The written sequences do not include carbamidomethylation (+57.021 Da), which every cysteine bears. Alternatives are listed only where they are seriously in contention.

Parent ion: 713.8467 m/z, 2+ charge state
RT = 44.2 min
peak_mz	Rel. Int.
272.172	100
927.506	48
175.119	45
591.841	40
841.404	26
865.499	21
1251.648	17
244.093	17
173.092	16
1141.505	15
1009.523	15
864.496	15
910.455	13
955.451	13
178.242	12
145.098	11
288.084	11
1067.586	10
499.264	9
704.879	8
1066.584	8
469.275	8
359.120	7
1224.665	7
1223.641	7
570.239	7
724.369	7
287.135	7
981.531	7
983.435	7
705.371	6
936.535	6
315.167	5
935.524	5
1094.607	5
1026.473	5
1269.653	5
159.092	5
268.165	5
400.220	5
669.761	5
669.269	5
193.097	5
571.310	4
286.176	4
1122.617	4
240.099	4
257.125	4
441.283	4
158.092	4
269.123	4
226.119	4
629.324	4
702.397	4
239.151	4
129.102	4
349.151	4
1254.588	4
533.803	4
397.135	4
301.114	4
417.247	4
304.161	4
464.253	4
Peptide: TALDANPDEIDPR
Assignment confidence: 99%
Chemical formula: C59H95N17O24
Share of listed intensity explained: 38%
Cleavages seen: 8 of 12
Neutral mass: 1425.679 Da
Annotation:
- a2, 145.098
- y1-NH3, 158.092
- b2, 173.092
- y1, 175.119
- b3-H2O, 268.165
- y2, 272.172
- b3, 286.176
- internal-DAN, 301.114
- internal-PDEID, 570.239
- y5, 629.324
- y7, 841.404
- y8, 955.451
- y9, 1026.473
- y10, 1141.505
- y11, 1254.588

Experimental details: In terms of species, the sample is from Moorella thermoacetica ATCC 39073. Experimental condition: strain: ATCC 39073. Enzymatic digestion was performed using trypsin. MS2 spectra: HCD, acquired on Orbitrap Fusion Lumos.